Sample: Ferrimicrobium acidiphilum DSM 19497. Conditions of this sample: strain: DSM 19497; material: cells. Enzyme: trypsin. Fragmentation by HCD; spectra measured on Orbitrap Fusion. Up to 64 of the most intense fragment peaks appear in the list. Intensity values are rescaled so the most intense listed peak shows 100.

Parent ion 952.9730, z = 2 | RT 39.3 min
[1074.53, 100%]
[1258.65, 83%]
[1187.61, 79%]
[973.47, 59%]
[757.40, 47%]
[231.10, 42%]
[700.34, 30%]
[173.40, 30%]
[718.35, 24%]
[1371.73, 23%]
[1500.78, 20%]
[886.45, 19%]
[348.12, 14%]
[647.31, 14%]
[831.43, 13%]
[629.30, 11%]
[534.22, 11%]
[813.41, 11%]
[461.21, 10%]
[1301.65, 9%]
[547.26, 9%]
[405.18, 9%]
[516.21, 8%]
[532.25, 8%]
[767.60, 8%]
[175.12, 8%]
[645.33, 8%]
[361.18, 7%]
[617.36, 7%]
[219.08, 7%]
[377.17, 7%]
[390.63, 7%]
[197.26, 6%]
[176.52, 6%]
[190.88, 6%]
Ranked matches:
1) SVAM(+15.99)ELALTSEPIWADR (99%)
Species: Ferrimicrobium acidiphilum; Order not shown by the fragments: S1-M4, P12-I13, A15-D16
Ion assignments: 175.12: y1, 219.08: internal-AM(+15.99), 348.12: internal-AM(+15.99)E, 361.18: y3, 405.18: b4, 461.21: internal-AM(+15.99)EL, 516.21: b5-H2O, 534.22: b5, 547.26: y4, 629.30: b6-H2O, 647.31: b6, 700.34: b7-H2O, 718.35: b7, 757.40: y6, 813.41: b8-H2O, 831.43: b8, 886.45: y7, 973.47: y8, 1074.53: y9, 1187.61: y10, 1258.65: y11, 1371.73: y12, 1500.78: y13